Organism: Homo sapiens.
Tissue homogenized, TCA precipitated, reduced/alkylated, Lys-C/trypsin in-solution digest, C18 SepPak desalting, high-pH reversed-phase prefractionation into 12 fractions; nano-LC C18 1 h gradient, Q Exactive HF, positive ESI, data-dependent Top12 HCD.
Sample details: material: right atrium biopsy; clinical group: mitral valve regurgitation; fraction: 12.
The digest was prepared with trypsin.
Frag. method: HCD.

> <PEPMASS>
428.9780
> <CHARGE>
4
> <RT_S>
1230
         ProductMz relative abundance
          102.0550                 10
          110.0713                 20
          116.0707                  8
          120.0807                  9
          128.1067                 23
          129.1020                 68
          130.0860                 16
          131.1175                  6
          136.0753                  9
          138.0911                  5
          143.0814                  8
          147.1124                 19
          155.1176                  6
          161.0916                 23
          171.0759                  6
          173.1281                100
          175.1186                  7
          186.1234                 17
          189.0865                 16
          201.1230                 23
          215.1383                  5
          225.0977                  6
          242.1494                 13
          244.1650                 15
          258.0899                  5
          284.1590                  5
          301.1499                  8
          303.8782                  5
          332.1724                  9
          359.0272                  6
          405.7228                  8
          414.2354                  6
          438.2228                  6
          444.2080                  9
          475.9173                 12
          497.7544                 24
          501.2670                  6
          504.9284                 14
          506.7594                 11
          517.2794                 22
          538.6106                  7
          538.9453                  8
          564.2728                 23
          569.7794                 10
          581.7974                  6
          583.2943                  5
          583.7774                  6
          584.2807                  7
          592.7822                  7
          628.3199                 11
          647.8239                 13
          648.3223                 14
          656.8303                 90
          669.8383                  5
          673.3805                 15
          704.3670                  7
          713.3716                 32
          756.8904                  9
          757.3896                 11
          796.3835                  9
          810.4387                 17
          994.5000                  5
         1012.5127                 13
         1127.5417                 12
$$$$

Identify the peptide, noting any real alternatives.
VTSLGKDW(+15.99)HRPC(+57.02)LK (prob. 90%)

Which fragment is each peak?
immonium H 110.0713, y(1)-H2O 129.1020, y(1)-NH3 130.0860, y(1) 147.1124, internal TS-CO 161.0916, internal TS-H2O 171.0759, a(2) 173.1281, internal GK 186.1234, internal TS 189.0865, b(2) 201.1230, internal PC(+57.02) 258.0899, internal GKD 301.1499, y(6)^2+ 405.7228, internal LGKD 414.2354, y(10)^3+ 438.2228, y(11)^3+ 475.9173, y(12)^3+ 504.9284, y(7)^2+ 506.7594, y(4) 517.2794, y(13)^3+ 538.6106, y(13)^3+ isotope 538.9453, y(8)^2+ 564.2728, y(9)^2+ 628.3199, y(10)-H2O^2+ 647.8239, y(10)-NH3^2+ 648.3223, y(10)^2+ 656.8303, y(5) 673.3805, y(11)-H2O^2+ 704.3670, y(11)^2+ 713.3716, y(12)^2+ 756.8904, y(12)^2+ isotope 757.3896, y(6) 810.4387, y(7) 1012.5127, y(8) 1127.5417

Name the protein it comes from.
Cysteine-rich protein 1 (CRIP1, P50238), residues 17 to 30.

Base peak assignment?
m/z 173.1281 corresponds to a(2), i.e. the first 2 residues (VT), charge 1+, minus CO.

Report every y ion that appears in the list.
y1, y4, y5, y6, y7, y8, y9, y10, y11, y12 and y13.